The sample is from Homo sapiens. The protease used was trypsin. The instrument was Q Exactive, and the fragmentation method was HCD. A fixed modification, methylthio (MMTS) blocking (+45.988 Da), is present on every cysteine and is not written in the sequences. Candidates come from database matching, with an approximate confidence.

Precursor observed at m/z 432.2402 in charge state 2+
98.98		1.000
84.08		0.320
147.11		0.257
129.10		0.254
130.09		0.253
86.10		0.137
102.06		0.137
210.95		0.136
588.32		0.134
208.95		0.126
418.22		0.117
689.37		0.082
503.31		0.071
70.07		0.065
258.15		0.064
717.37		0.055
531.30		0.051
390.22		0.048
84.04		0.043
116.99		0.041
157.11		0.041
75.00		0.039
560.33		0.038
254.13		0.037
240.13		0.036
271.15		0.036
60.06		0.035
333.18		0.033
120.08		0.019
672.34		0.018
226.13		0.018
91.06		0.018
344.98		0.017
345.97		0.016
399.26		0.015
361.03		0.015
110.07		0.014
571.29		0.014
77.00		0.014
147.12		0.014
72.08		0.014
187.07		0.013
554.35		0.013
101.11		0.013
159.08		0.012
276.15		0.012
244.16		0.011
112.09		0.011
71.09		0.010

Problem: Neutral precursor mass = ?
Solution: It is 862.466 Da, since (m/z − 1.00728) × 2 gives that value.

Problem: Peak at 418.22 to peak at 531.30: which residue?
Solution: The gap is 113.08, which matches leucine or isoleucine (L/I), residue mass 113.08.

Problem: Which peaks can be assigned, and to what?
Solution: [(147.11, "y1"), (276.15, "y2"), (333.18, "y3"), (271.15, "b2"), (418.22, "b3"), (531.30, "b4"), (588.32, "b5"), (717.37, "b6"), (129.10, "y1-H2O"), (130.09, "y1-NH3"), (258.15, "y2-H2O"), (254.13, "b2-NH3"), (571.29, "b5-NH3"), (390.22, "a3"), (503.31, "a4"), (560.33, "a5"), (689.37, "a6"), (84.04, "imm. E-H2O"), (84.08, "imm. K-NH3"), (86.10, "imm. L/I"), (101.11, "imm. K"), (102.06, "imm. E"), (112.09, "imm. R-NH3"), (120.08, "imm. F")]

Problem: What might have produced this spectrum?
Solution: RNFLGEK (confidence 0.98)

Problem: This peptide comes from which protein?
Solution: Large ribosomal subunit protein uL6 (RPL9, P32969), residues 115 to 121.